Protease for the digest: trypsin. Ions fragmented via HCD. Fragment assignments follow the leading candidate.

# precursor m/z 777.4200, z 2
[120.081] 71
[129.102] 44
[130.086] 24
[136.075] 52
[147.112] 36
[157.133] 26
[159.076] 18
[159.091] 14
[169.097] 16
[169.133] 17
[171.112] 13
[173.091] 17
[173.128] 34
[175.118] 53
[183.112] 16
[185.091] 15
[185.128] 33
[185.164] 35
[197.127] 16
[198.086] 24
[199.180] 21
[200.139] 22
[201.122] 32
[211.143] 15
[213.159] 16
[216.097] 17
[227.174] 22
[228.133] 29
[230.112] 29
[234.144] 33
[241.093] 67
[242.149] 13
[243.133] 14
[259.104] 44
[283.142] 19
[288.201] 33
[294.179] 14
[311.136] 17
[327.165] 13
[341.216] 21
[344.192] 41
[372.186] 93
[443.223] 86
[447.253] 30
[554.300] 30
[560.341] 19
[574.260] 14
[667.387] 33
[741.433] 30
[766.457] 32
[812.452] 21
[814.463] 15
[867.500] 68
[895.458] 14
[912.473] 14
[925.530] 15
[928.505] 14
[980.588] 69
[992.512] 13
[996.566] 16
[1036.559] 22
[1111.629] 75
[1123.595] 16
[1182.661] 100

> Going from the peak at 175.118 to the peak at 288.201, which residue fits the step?
The interval measures 113.083 and matches leucine or isoleucine (L/I), residue mass 113.084.

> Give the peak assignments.
175.118 is y1; 288.201 is y2; 554.300 is y4; 667.387 is y5; 766.457 is y6; 867.500 is y7; 980.588 is y8; 1111.629 is y9; 1182.661 is y10; 259.104 is b2; 372.186 is b3; 443.223 is b4; 574.260 is b5; 241.093 is b2-H2O; 344.192 is a3; 157.133 is int IA-CO; 173.128 is int TV-CO; 183.112 is int TV-H2O; 185.128 is int IA; 185.164 is int VL-CO; 200.139 is int NI-CO; 201.122 is int TV; 213.159 is int VL; 228.133 is int NI; 243.133 is int EI

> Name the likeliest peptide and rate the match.
[+43.0058]-TNIAMLTVLHEIR (prob. 99%)

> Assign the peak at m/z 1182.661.
m/z 1182.661 is assigned as y10, that is, the last 10 residues (AMLTVLHEIR), charge 1+.

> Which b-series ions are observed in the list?
b2, b3, b4 and b5.

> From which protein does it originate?
Activating signal cointegrator 1 complex subunit 3 (ASCC3, Q8N3C0), residues 506 to 518.